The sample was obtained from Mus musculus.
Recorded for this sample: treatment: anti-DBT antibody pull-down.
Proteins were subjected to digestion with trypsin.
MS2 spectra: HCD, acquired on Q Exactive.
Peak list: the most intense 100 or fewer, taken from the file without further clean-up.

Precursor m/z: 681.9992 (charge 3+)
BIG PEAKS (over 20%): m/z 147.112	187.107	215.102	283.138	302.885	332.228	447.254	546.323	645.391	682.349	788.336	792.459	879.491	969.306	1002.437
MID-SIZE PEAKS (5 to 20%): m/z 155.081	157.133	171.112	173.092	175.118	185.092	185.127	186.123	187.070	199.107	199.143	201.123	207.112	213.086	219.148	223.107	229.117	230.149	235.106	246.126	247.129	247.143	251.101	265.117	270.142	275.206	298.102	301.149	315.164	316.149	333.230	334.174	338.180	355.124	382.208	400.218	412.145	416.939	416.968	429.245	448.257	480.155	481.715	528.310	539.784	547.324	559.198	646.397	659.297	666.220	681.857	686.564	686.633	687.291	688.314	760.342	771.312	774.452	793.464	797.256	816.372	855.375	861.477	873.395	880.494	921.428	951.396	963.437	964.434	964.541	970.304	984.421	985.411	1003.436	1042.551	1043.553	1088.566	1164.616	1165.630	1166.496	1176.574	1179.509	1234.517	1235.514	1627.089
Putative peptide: DVTKEDQGEYSFVVDGKK, 99%
Mods: none
Chemical formula: C89H138N22O33
Theoretical neutral mass: 2042.9797 Da
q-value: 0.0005
Protein match: Titin (Ttn, A2ASS6)
Location: 2333-2350
Organism: Mus musculus
Precursor neutral mass: 2042.976 Da
Assignments:
| m/z | ion |
|---|---|
| 147.112 | y1 |
| 275.206 | y2 |
| 332.228 | y3 |
| 447.254 | y4 |
| 546.323 | y5 |
| 645.391 | y6 |
| 792.459 | y7 |
| 879.491 | y8 |
| 1042.551 | y9 |
| 215.102 | b2 |
| 316.149 | b3 |
| 688.314 | b6 |
| 816.372 | b7 |
| 873.395 | b8 |
| 1002.437 | b9 |
| 429.245 | y4-H2O |
| 528.310 | y5-H2O |
| 774.452 | y7-H2O |
| 861.477 | y8-H2O |
| 855.375 | b8-H2O |
| 984.421 | b9-H2O |
| 985.411 | b9-NH3 |
| 1234.517 | b11-H2O |
| 187.107 | a2 |
| 186.123 | GK internal |
| 187.070 | GE internal |
| 199.143 | VV internal |
| 201.123 | VT internal |
| 207.112 | SF-CO internal |
| 219.148 | FV-CO internal |
| 223.107 | YS-CO internal |
| 230.149 | TK internal |
| 235.106 | SF internal |
| 247.143 | FV internal |
| 251.101 | YS internal |
| 301.149 | DGK internal |
| 334.174 | SFV internal |
| 400.218 | VDGK internal |
| 333.230 | y3 isotope |
| 448.257 | y4 isotope |
| 547.324 | y5 isotope |
| 646.397 | y6 isotope |
| 793.464 | y7 isotope |
| 880.494 | y8 isotope |
| 1003.436 | b9 isotope |
| 1043.553 | y9 isotope |
| 1235.514 | b11-H2O isotope |